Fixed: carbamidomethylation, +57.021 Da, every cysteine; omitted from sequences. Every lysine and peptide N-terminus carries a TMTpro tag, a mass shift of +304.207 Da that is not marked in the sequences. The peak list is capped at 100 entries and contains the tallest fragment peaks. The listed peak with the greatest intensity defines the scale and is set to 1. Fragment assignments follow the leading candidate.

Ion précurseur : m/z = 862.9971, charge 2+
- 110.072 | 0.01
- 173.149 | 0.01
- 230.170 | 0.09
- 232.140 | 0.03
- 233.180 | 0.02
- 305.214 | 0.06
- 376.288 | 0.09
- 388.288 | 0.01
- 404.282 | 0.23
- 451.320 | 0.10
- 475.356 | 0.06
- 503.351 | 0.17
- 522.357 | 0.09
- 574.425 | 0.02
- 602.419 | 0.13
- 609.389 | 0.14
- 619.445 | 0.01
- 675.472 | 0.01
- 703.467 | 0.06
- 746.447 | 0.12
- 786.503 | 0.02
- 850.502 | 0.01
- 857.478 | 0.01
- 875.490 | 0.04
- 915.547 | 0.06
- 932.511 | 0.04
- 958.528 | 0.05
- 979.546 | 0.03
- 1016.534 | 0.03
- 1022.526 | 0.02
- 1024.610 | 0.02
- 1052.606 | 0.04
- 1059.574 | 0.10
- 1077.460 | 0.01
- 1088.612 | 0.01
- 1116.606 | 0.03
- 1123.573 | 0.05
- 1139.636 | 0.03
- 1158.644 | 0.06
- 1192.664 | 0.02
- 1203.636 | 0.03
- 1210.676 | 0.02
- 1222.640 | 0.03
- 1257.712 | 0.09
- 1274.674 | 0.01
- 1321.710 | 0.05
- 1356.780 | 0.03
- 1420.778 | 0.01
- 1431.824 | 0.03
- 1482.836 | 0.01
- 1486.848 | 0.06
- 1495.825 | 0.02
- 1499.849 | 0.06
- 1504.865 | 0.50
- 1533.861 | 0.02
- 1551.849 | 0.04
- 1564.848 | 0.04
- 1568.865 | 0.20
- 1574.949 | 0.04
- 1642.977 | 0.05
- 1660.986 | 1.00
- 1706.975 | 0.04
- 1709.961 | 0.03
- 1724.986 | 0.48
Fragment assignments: y1 +K 451.32, y2 +A 522.36, y3 +S 609.39, y4 +H 746.45, y5 +E 875.49, y6 +M(+15.99) 1022.53, y7 +T 1123.57, y8 +V 1222.64, y9 +V 1321.71, b1 +V 404.28, b2 +V 503.35, b3 +V 602.42, b4 +T 703.47, b5 +M(+15.99) 850.50, b6 +E 979.55, b7 +H 1116.61, b8 +S 1203.64, b9 +A 1274.67, y5-H2O 857.48, y6-CH4SO 958.53, y7-CH4SO 1059.57, y8-CH4SO 1158.64, y9-CH4SO 1257.71, b5-CH4SO 786.50, b6-CH4SO 915.55, b7-CH4SO 1052.61, b8-CH4SO 1139.64, b9-CH4SO 1210.68, a1 376.29, a2 475.36, a3 574.43, a4 675.47, a7 1088.61, prec 1724.99, imm. H 110.07, tag ion 305.21
Match: VVVTM(+15.99)EHSAK [99%]
Modifications: oxidation on M5; Formula: C63[13C]14H131N15[15N]4O22S; Calculated mass: 1723.9788 Da; Explained intensity: 51%; Backbone bonds with an ion: 9 of 9; Protein: Succinyl-CoA:3-ketoacid-coenzyme A transferase (OXCT1, A0A9F2KWL1); Organism: Python bivittatus; Neutral mass: 1723.980 Da; Order taken from the database: none

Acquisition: The sample comes from Python bivittatus. Sample details: material: heart ventricle tissue; mixed: pooled feeding timepoints (TMT multiplex). Enzyme used for proteolysis: trypsin. Instrument of acquisition: Q Exactive HF-X. Peaks come from MaxQuant's processed lists, in which most multiply charged fragments are given as 1+.